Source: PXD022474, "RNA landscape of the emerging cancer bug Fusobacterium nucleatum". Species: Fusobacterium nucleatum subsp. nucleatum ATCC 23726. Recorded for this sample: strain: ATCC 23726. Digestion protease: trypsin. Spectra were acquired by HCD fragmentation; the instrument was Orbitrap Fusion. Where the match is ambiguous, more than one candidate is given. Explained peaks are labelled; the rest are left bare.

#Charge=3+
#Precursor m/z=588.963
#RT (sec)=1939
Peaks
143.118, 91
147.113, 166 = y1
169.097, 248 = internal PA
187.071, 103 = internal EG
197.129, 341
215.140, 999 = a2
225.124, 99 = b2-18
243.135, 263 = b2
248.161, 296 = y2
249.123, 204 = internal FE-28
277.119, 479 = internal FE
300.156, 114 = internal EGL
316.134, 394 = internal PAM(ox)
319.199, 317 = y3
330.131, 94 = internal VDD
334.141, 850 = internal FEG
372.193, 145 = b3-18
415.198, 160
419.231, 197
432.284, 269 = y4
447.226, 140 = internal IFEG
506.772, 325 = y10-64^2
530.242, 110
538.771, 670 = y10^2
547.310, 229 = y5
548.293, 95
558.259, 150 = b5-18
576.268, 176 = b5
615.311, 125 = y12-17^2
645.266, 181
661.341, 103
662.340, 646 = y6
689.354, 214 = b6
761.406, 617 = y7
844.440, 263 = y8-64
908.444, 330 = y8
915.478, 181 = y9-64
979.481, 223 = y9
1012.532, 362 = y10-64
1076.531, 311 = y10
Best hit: EIFEGLPAM(ox)VDDIATK [firm]
Formula: C78H125N17O27S | Intensity explained: 89% | Backbone bonds with an ion: 12 of 15 | Protein's organism: Fusobacterium nucleatum | Neutral mass: 1763.867 Da | Order taken from the database: E1-I2, F3-G5